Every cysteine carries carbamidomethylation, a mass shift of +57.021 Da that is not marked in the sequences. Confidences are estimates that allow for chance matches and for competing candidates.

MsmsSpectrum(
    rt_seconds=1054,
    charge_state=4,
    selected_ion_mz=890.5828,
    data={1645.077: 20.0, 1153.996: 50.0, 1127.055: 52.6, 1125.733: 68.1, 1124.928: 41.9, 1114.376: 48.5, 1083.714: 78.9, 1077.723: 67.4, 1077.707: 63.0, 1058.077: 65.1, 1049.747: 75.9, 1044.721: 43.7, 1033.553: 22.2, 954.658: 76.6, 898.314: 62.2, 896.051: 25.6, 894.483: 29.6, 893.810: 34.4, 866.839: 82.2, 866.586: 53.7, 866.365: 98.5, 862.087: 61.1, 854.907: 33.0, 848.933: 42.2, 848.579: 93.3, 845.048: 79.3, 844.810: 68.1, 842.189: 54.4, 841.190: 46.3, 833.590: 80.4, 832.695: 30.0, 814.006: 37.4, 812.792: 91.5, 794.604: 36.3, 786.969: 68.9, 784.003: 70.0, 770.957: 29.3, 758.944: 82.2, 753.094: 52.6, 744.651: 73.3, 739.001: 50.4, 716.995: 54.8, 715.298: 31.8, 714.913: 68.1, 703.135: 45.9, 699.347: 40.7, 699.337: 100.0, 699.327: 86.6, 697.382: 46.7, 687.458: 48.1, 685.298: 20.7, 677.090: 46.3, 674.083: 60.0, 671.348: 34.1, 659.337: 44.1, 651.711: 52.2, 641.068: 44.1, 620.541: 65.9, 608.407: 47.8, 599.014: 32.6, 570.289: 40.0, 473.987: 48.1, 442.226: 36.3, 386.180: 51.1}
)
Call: none found
Precursor neutral mass: 3558.302 Da

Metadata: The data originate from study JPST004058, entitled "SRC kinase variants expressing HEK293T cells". Sample source (organism): Homo sapiens. Experimental condition: strain: HEK293T; material: cell lysate; extract: TiO2 phosphopeptide enrichment; genotype: GFP only (control). The digesting enzyme was trypsin.